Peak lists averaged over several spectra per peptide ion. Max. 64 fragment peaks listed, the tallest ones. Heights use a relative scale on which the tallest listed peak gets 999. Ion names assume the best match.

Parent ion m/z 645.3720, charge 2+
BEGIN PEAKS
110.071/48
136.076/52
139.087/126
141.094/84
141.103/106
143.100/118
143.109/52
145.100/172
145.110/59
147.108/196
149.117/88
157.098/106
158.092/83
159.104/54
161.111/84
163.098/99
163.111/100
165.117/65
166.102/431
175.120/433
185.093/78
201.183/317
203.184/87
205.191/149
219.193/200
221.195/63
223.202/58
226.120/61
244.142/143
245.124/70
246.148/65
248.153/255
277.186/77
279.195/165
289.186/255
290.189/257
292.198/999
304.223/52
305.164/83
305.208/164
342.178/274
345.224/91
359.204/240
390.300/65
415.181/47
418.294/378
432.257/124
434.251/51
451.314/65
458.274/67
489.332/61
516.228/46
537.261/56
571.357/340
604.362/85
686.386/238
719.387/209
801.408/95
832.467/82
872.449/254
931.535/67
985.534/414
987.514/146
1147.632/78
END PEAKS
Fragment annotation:
| m/z | ion |
|---|---|
| 175.120 | y1+ +R |
| 359.204 | y3+ +PS |
| 458.274 | y4+ +V |
| 571.357 | y5+ +I |
| 686.386 | y6+ +D |
| 801.408 | y7+ +D |
| 872.449 | y8+ +A |
| 418.294 | b1+ +(itraq8)-L |
| 489.332 | b2+ +A |
| 604.362 | b3+ +D |
| 719.387 | b4+ +D |
| 832.467 | b5+ +I |
| 931.535 | b6+ +V |
| 158.092 | y1-NH3+ |
| 244.142 | y2-H2O+ |
| 245.124 | y2-NH3+ |
| 342.178 | y3-NH3+ |
| 390.300 | a1+ |
| 415.181 | internal ADDI |
| 305.208 | tag ion |
ID: (itraq8)-LADDIVPSR
Confidence in the match: firm
Monoisotopic mass: 1288.7294 Da
Explained intensity: 35%
From protein: Osmotically-inducible protein Y (osmY, P0AFH8)
Position in protein: 147-155
Taxon: Escherichia coli
Stretches of unproven order: P7-S8

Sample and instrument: Biological source: Escherichia coli. Ions fragmented via HCD.